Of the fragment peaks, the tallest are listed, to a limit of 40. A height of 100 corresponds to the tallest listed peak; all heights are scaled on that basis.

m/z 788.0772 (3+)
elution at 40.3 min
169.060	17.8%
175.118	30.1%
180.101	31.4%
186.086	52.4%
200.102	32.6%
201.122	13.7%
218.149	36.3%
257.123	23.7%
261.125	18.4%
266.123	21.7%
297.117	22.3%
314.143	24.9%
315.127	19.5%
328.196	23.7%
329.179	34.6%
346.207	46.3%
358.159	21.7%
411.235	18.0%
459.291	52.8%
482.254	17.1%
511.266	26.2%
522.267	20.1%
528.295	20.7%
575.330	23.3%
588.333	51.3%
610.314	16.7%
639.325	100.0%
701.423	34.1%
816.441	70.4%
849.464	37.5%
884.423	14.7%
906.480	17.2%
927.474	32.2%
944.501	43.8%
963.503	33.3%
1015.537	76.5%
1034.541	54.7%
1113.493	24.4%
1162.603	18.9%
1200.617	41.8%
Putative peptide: IM(ox)IHQPLGGAQGQAQDIEIQAK
Probability correct: 0.99
Formula: C101H168N30O33S | Mass error: -0.6 ppm | Intensity explained: 82% | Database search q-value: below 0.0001 | Observed mass: 2361.210 Da | Order taken from the database: I1-M2, I3-H4, P6-L7, D16-I17, A21-K22
Matched peaks:
mz,ion
639.325,b5
1015.537,y9
816.441,y7
1034.541,b10
459.291,y4
186.086,int(QG)
588.333,y5
346.207,y3
944.501,y8
1200.617,y11
849.464,b7
218.149,y2
329.179,y3-NH3
963.503,b9
200.102,int(AQ)
927.474,y8-NH3
511.266,b4
314.143,int(QGQ)
328.196,y3-H2O
257.123,int(GAQ)
575.330,b5-CH4SO
266.123,int(HQ)
358.159,int(DIE)
315.127,int(AQD)
1162.603,b11
261.125,b2
906.480,b8
482.254,b9++
610.314,b12++
201.122,y2-NH3

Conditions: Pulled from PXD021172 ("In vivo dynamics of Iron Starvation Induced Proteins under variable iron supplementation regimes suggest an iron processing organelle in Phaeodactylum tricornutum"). The origin of the sample is Phaeodactylum tricornutum. Recorded for this sample: material: cells. Digestion protease: trypsin. Instrument: Q Exactive Plus.